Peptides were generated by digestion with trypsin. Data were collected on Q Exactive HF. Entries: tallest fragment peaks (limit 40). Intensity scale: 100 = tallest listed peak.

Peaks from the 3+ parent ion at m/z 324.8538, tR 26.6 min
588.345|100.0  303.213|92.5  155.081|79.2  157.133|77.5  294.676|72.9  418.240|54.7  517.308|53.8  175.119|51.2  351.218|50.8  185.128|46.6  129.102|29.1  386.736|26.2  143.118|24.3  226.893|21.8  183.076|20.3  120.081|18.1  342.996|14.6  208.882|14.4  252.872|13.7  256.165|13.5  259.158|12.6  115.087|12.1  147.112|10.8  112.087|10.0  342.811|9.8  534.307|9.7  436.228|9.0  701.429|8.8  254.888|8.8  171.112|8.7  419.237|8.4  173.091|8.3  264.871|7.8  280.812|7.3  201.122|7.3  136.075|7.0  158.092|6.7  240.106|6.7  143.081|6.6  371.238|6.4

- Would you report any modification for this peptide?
  Modifications to report: none.

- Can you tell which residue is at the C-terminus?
  Arginine (R).

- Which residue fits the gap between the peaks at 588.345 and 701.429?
  They sit 113.084 apart, and that matches leucine or isoleucine (L/I) (residue mass 113.084).

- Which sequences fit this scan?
  EAALAVDKR
Estimated probability: 99%

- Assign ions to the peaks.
  112.087 [R-NH3 immonium] | 115.087 [int. AA-CO] | 143.081 [int. AA] | 143.118 [int. AV-CO] | 157.133 [int. AL-CO] | 158.092 [y(1)-NH3] | 171.112 [int. AV] | 173.091 [a(2)] | 175.119 [y(1)] | 183.076 [b(2)-H2O] | 185.128 [int. AL] | 256.165 [int. AAL] | 259.158 [y(4)^2] | 294.676 [y(5)^2] | 303.213 [y(2)] | 351.218 [y(6)^2] | 386.736 [y(7)^2] | 418.240 [y(3)] | 517.308 [y(4)] | 588.345 [y(5)] | 701.429 [y(6)]

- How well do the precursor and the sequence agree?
  Theoretical m/z 324.8539; mass error -0.4 ppm.

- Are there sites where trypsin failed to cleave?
  It contains 1, located after K8.

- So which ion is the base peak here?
  That peak, m/z 588.345, is y(5): the last 5 residues (AVDKR), charge 1+.

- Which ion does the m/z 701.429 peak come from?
  The peak at m/z 701.429 is y(6): the last 6 residues (LAVDKR), charge 1+.